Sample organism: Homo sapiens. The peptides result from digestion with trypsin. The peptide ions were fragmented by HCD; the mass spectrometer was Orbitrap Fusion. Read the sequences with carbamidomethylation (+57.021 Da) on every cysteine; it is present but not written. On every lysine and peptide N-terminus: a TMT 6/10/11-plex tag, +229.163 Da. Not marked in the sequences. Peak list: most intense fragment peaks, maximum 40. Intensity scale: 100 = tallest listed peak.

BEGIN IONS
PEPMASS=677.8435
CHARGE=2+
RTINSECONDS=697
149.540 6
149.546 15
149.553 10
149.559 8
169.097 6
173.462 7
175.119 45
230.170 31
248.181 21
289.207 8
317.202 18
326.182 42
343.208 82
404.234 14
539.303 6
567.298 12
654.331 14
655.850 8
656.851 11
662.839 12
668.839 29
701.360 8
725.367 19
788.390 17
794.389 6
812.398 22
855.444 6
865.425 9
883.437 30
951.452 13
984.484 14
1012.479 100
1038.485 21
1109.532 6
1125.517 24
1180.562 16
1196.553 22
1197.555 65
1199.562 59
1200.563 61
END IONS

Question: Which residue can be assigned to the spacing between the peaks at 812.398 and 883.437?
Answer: Peak-to-peak difference 71.039; matches alanine (A), residue mass 71.037.

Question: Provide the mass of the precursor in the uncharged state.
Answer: Neutral mass = 2 × (m/z − 1.00728) = 1353.672 Da.

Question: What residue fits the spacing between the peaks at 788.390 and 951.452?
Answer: Between the peaks lies a gap of 163.062, matching tyrosine (Y), for which the residue mass is 163.063.

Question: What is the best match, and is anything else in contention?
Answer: SSYSASAEPAR
Reliability: confident
Other candidates: none

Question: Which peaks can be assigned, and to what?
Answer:
169.097  internal PA
175.119  y1
230.170  intact tag
289.207  a1
317.202  b1
326.182  y3-NH3
343.208  y3
404.234  b2
539.303  a3
567.298  b3
654.331  b4
668.839  p-H2O^2
701.360  y7
725.367  b5
788.390  y8
794.389  b6-H2O
812.398  b6
855.444  a7
865.425  b7-H2O
883.437  b7
951.452  y9
984.484  a8
1012.479  b8
1038.485  y10
1109.532  b9
1180.562  b10

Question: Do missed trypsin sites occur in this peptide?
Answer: None present.

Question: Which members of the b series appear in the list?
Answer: b1, b2, b3, b4, b5, b6, b7, b8, b9 and b10.

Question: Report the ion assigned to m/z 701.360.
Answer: You are looking at y7 at m/z 701.360, which corresponds to the last 7 residues (ASAEPAR), charge 1+.

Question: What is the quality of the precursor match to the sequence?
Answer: Using the theoretical m/z of 677.8437, one obtains an error of -0.2 ppm.